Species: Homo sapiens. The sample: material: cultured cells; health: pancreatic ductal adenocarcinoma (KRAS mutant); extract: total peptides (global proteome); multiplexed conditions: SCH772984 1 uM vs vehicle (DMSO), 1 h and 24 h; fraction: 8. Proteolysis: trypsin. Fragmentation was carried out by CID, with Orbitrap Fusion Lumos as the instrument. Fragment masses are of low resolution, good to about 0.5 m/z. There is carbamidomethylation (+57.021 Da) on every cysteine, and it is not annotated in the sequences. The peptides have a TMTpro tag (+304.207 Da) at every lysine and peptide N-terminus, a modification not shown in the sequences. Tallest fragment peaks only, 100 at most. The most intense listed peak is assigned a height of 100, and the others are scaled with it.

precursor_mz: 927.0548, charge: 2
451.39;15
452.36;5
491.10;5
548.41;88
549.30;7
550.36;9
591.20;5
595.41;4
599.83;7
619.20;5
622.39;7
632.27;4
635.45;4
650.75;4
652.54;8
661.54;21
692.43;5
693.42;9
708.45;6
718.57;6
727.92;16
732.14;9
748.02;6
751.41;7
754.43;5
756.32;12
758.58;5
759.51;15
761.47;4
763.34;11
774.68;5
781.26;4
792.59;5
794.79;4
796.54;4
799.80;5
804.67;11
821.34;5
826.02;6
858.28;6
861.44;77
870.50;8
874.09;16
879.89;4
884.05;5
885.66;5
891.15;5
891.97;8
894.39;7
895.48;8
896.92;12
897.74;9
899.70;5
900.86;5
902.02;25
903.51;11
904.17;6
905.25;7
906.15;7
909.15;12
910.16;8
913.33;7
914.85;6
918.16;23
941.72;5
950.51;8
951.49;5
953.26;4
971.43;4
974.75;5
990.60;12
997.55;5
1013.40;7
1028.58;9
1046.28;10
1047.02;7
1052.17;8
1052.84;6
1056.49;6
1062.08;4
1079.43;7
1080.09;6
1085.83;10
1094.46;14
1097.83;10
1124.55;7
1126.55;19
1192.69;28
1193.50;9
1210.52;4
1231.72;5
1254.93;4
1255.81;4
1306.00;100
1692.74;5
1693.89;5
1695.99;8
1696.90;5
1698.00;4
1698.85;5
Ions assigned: {"y1 +K": 451.39, "y2 +P": 548.41, "y3 +L": 661.54, "y4 +L": 774.68, "y5 +E": 903.51, "y8 +AQE": 1231.72, "b3 +GFL": 622.39, "b4 +A": 693.42, "b6 +QE": 950.51, "b8 +EL": 1192.69, "b9 +L": 1306.00, "y5-18": 885.66, "precursor-18^2+": 918.16, "y2 iso1": 549.30, "b6 iso1": 951.49, "b8 iso1": 1193.50}
Sequence: GFLAQEELLPK
Estimated probability: 99%
Mods: only the fixed ones
Calculated monoisotopic mass: 1852.0955 Da
Precursor error: -0.3 ppm
Explained intensity: 34%
Bond coverage: 7 of 10
Protein: Merlin (NF2, P35240)
Location: 161-171
Protein's organism: Homo sapiens
Order not shown by the fragments: G1-L3, Q5-E6